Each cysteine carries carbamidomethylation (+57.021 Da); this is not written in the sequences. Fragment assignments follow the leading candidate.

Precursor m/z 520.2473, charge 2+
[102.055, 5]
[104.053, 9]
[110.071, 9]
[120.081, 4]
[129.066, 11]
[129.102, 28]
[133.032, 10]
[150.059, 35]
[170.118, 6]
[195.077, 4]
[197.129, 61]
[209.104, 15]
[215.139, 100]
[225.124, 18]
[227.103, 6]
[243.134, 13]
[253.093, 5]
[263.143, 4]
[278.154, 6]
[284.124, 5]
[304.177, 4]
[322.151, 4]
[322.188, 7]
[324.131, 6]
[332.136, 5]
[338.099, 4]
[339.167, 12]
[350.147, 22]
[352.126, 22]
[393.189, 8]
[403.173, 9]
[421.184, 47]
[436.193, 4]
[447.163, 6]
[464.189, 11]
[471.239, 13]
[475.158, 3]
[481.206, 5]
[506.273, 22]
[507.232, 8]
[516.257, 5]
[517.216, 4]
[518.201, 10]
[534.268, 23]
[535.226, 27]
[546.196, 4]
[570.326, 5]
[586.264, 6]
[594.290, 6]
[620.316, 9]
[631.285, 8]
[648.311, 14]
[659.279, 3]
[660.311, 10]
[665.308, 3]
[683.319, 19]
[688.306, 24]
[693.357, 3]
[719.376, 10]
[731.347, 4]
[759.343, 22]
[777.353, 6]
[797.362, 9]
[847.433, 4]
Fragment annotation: 102.06 = a(1) | 104.05 = immonium M | 110.07 = immonium H | 150.06 = y(1) | 215.14 = a(2) | 225.12 = b(2)-H2O | 243.13 = b(2) | 263.14 = y(2) | 322.19 = HAI internal | 324.13 = DHA internal | 339.17 = b(3)-H2O | 350.15 = PDH internal | 421.18 = PDHA internal | 464.19 = NPDH internal | 471.24 = y(4) | 534.27 = PDHAI internal | 586.26 = y(5) | 665.31 = y(6)-H2O | 683.32 = y(6) | 688.31 = b(6)-H2O | 759.34 = b(7)-H2O | 777.35 = b(7) | 797.36 = y(7)
Likeliest peptide: EINPDHAIM
Conf.: 0.99
Chemical formula: C44H70N12O15S; Theoretical neutral mass: 1038.4804 Da; Precursor error: -0.4 ppm; Explained intensity: 52%; Backbone bonds with an ion: 6 of 8; Protein match: Heat shock protein 90 (hsp-90, Q18688); Taxon: Caenorhabditis elegans

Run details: Biological source: Caenorhabditis elegans. Meiotic nuclei isolated from young adults; anti-HA immunoprecipitation of SYP-4::HA, SDS-PAGE, in-gel trypsin or chymotrypsin digestion; nanoLC C18 (HSS T3) coupled to Orbitrap Fusion Lumos, positive mode, data-dependent MS/MS; Mascot search with phospho (STY). The sample: strain: syp-4::ha(ie29); gfp::cosa-1(meIs8); genotype: HA-tagged SYP-4, GFP-tagged COSA-1; material: meiotic nuclei from germline; time: young adult (48 hours after L1); medium: peptone-enriched nematode growth medium with E. coli OP50; treatment: bait: anti-HA antibody (SYP-4::HA); extract: anti-HA immunoprecipitation, in-gel digestion. The sample was digested using chymotrypsin.